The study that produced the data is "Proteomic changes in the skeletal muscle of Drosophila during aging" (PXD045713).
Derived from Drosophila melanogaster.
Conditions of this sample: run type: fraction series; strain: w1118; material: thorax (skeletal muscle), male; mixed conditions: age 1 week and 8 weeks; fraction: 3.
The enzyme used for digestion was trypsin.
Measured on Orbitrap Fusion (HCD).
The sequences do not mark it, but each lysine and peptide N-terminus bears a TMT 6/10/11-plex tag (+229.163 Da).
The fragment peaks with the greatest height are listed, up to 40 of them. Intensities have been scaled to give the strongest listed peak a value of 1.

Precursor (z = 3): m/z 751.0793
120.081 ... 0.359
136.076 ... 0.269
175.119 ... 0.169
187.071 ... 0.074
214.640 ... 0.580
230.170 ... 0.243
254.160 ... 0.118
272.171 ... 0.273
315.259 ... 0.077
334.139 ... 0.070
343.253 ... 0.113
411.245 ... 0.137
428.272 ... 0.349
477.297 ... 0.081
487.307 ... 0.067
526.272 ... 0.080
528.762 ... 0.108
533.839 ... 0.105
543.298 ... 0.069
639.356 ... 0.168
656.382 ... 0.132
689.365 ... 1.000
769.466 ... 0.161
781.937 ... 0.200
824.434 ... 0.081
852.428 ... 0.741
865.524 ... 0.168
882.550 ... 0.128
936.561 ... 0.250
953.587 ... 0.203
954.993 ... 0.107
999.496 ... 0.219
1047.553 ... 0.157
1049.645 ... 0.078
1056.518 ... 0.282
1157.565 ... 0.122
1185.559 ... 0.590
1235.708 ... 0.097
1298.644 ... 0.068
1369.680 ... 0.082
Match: LGSSDYFGEIALLLDRPR
ID confidence: very high, 99%
Modifications: only the fixed ones; Chemical formula: C99[13C]4H164N25[15N]O30; Share of listed intensity explained: 97%; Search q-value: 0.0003; Measured neutral mass: 2250.216 Da; Stretches of unproven order: G2-S3, S4-D5
Fragment assignments:
y1	175.119
y2	272.171
y3	428.272
y3++	214.640
y4	543.298
y5	656.382
y6	769.466
y7	882.550
y8	953.587
y8++	477.297
y9++	533.839
y13++	781.937
y17++	954.993
b1	343.253
b3	487.307
b5	689.365
b6	852.428
b7	999.496
b8	1056.518
b9	1185.559
b10	1298.644
b11	1369.680
y2-H2O	254.160
y3-NH3	411.245
y4-NH3	526.272
y5-NH3	639.356
y7-NH3	865.524
y8-NH3	936.561
y9-NH3	1049.645
y11-NH3	1235.708
a1	315.259
a6	824.434
a9	1157.565
GE internal	187.071
FGE internal	334.139
F immonium	120.081
Y immonium	136.076
intact tag	230.170